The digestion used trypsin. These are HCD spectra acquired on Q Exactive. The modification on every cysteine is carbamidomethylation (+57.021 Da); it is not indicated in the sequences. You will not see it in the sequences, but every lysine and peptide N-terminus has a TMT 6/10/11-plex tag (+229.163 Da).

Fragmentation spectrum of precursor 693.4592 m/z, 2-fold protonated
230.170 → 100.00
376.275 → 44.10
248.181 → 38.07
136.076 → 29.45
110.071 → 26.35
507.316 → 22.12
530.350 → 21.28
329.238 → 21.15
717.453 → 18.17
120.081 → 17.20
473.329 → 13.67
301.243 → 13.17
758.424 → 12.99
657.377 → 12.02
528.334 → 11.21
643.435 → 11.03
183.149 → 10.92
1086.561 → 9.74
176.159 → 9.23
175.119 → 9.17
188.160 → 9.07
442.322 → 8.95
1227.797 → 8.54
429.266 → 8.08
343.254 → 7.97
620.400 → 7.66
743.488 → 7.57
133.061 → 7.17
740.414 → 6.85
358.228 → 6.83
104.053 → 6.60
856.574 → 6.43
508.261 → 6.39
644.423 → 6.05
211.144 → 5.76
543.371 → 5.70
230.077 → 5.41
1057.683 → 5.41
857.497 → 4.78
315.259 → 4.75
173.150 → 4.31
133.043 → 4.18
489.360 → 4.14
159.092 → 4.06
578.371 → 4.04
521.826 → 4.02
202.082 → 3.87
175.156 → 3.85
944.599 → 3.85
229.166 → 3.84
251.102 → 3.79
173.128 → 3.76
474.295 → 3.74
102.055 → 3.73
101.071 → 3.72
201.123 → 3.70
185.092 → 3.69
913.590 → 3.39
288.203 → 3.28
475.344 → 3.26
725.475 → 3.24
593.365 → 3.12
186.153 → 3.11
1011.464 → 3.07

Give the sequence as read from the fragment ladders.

The precursor's neutral mass is 1384.904 Da, given m/z 693.4592 and charge 2+.

y ladder (C-terminus first), start = water + proton (19.018):
y1 376.275: +357.257 = K(+229.16)
y2 473.329: +97.054 = P
y3 530.350: +57.021 = G
y4 643.435: +113.085 = L/I
y? 944.599: +301.164 = a stretch of undetermined residues
y? 1057.683: +113.084 = L/I
Subtract the last y ion from the whole peptide (MH+): 328.23 = V with the terminal +229.16

Take a proton (1.007) as the start and read the b series from the N-terminus:
b1 329.238: +328.231 = V with the terminal +229.16
b2 442.322: +113.084 = L/I
b3 543.371: +101.049 = T
b4 644.423: +101.052 = T
b5 743.488: +99.065 = V
b6 856.574: +113.086 = L/I
b7 913.590: +57.016 = G
From the last b ion to the whole peptide (MH+ - H2O): 454.31 = perhaps K(+229.16) + P (order unknown)

The matching peptide is VLTTVLGPK; 1384.906 Da is its calculated mass. The steps do not tell L from I, so the letters chosen there are not shown by the ladders.

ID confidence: near certain, 99%
Interpreted peaks: {"y_1": 376.275, "y_2": 473.329, "y_3": 530.350, "y_4": 643.435, "y_7": 944.599, "y_8": 1057.683, "b_1": 329.238, "b_2": 442.322, "b_3": 543.371, "b_4": 644.423, "b_5": 743.488, "b_6": 856.574, "b_7": 913.590, "b_5-H2O": 725.475, "a_1": 301.243, "whole tag": 230.170}